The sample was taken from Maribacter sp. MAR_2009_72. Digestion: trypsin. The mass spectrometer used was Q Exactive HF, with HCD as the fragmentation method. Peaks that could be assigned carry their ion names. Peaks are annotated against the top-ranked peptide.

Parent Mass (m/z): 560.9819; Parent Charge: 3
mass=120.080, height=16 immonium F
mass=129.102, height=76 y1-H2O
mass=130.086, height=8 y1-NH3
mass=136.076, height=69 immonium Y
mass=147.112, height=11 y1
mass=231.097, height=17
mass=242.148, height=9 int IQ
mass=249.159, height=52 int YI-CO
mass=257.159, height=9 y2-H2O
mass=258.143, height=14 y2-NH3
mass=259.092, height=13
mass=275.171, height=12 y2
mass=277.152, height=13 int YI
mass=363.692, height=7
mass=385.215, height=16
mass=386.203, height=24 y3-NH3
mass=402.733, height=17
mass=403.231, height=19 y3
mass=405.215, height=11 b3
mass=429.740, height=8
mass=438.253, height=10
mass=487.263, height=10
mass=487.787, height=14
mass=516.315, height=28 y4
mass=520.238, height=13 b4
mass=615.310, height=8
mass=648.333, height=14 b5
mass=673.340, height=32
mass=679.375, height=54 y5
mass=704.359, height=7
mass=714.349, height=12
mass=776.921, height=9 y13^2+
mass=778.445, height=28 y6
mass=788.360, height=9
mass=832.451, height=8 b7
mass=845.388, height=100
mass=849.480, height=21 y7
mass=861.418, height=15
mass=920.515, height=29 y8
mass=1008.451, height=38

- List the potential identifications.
  KFEDKLAAVYIQQK
P(correct): 99%

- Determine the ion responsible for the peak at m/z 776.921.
  Peak at m/z 776.921, assigned y13^2+: the last 13 residues (FEDKLAAVYIQQK), charge 2+.

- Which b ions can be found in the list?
  b3, b4, b5 and b7.